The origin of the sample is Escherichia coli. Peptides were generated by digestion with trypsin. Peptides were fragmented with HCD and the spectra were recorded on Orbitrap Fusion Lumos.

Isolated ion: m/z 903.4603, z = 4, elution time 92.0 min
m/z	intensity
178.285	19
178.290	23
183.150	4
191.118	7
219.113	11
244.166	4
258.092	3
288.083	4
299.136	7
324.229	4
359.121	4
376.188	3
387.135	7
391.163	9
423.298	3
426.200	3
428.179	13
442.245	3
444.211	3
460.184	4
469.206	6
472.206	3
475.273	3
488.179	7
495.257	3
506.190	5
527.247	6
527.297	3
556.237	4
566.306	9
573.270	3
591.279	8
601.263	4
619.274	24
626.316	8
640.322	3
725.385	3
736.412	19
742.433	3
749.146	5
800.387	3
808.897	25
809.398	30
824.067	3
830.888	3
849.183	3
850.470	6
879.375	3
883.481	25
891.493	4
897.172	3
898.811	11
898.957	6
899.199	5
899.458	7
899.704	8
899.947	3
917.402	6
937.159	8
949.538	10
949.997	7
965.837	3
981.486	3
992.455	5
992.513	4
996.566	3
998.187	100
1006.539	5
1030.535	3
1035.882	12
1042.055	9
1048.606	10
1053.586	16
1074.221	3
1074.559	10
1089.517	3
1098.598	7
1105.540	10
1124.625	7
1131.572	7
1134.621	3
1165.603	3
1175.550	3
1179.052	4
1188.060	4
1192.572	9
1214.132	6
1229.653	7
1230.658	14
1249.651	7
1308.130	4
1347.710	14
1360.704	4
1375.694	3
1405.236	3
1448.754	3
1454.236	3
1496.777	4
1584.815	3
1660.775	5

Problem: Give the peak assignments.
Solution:
244.166  y2
191.118  y3++
566.306  y5
736.412  y7
883.481  y8
442.245  y8++
996.566  y9
1053.586  y10
527.297  y10++
1124.625  y11
1584.815  y15
949.997  y18++
1006.539  y19++
1042.055  y20++
1098.598  y21++
1214.132  y23++
1249.651  y24++
1347.710  y26++
898.811  y26+++
965.837  y28+++
1496.777  y29++
998.187  y29+++
1035.882  y30+++
1074.221  y31+++
1131.572  y33+++
219.113  b2
391.163  b4
506.190  b5
619.274  b6
917.402  b9
1308.130  b26++
488.179  b5-H2O
601.263  b6-H2O
1179.052  b23-NH3++
591.279  a6
898.957  precursor-H2O++++
899.199  precursor-NH3++++
288.083  internal-GDD
299.136  internal-PSN
359.121  internal-AGDD
495.257  internal-PSNPV
899.458  precursor-NH3++++ iso1
899.704  precursor-NH3++++ iso2
899.947  precursor-NH3++++ iso3
1074.559  y31+++ iso1

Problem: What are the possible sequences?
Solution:
- FAGDDLPSNPVAC[Carbamidomethyl]ALAIADKMDTLAGIFGIGQHPK	0.99

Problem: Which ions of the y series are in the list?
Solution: y2, y3, y5, y7, y8, y9, y10, y11, y15, y18, y19, y20, y21, y23, y24, y26, y28, y29, y30, y31 and y33.

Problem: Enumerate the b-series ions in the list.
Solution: b2, b4, b5, b6, b9 and b26.